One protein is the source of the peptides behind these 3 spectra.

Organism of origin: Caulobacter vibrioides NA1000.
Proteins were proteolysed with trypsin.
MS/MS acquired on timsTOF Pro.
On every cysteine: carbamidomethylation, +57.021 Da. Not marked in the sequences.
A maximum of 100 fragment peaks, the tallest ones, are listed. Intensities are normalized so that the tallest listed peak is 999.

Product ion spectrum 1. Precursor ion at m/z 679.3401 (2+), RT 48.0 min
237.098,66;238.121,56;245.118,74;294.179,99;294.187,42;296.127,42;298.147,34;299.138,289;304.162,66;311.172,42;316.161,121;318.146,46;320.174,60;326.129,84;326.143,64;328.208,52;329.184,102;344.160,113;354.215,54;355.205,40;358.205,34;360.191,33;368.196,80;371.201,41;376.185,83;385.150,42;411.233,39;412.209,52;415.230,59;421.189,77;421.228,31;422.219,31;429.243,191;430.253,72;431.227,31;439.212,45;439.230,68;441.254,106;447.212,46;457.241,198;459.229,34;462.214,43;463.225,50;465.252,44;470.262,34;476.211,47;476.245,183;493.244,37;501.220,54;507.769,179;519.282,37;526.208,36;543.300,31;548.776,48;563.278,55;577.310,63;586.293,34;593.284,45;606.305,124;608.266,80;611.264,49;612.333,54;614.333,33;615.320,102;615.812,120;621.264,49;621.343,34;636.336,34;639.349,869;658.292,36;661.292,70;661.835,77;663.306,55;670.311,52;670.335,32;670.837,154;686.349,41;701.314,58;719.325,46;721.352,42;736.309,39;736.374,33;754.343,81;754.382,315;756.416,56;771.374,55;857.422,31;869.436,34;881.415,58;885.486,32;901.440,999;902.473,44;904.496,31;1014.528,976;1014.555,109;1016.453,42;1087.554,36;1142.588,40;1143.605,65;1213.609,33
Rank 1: GASGALFDPTFFK (0.99)
Peaks accounted for: y2 = 294.179; a5 = 316.161; b5-H2O = 326.143; int. SGAL = 329.184; b5 = 344.160; int. LFD = 376.185; a6 = 429.243; b6-H2O = 439.230; y3 = 441.254; b6 = 457.241; int. PTFF = 493.244; y8^2 = 507.769; y10-NH3^2 = 563.278; b7-H2O = 586.293; y11-H2O^2 = 606.305; y11^2 = 615.320; y5-H2O = 621.343; y5 = 639.349; precursor-H2O^2 = 670.335; precursor-NH3^2 = 670.837; b8-H2O = 701.314; b8 = 719.325; y6-H2O = 736.374; y6 = 754.382; y7 = 901.440; y8 = 1014.528; y10 = 1142.588

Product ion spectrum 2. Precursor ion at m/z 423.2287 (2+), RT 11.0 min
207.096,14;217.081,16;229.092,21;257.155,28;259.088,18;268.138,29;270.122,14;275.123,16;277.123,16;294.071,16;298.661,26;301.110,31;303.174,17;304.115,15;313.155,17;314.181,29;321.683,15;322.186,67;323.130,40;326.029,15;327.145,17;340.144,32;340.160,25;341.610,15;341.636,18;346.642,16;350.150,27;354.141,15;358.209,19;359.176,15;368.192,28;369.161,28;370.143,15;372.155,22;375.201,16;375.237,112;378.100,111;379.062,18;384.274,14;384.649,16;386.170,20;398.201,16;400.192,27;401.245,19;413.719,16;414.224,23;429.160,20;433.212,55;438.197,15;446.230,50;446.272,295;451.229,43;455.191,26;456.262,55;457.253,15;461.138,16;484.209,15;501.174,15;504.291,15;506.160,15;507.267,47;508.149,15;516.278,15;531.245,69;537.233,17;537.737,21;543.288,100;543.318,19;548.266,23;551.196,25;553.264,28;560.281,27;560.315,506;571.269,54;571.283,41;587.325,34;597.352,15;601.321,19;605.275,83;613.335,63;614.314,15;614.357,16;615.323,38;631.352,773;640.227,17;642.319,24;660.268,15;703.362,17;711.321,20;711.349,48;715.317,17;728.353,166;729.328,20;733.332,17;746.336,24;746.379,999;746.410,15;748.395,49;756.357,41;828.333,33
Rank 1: VDANATVR (0.99)
Peaks accounted for: y3-NH3 = 358.209; y3 = 375.237; precursor-H2O^2 = 414.224; y4 = 446.272; y5-NH3 = 543.288; y5 = 560.315; y6-H2O = 613.335; y6 = 631.352; y7 = 746.379

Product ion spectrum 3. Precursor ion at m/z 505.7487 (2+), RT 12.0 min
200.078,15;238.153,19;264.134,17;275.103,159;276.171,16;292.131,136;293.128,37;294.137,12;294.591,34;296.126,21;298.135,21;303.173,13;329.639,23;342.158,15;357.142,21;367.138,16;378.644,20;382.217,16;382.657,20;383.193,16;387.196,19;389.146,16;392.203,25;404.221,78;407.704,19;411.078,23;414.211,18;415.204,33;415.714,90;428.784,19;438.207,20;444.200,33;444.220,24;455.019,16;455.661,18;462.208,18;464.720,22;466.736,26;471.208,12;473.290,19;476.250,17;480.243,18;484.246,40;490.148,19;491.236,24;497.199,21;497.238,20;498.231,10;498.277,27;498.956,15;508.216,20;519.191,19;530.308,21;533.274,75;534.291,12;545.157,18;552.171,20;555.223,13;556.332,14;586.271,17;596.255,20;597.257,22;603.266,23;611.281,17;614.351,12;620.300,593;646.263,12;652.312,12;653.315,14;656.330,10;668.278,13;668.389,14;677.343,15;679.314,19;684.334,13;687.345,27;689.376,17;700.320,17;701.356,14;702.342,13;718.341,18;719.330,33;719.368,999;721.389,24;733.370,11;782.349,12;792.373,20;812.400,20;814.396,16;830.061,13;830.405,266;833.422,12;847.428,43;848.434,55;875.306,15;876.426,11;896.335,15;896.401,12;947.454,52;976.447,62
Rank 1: YQVSEQTR (0.99)
Peaks accounted for: a2 = 264.134; b2-NH3 = 275.103; y2 = 276.171; b2 = 292.131; y3-NH3 = 387.196; y3 = 404.221; y7-H2O^2 = 415.204; precursor-NH3^2 = 497.238; y4 = 533.274; y5-NH3 = 603.266; y5 = 620.300; y6-H2O = 701.356; y6-NH3 = 702.342; y6 = 719.368; y7-NH3 = 830.405; y7 = 847.428

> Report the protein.
HATPase superfamily protein (CCNA_01083, A0A0H3C7A1).

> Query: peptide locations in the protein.
VDANATVR (366-373), GASGALFDPTFFK (473-485), YQVSEQTR (486-493).

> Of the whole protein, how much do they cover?
29 out of 663 residues (4%).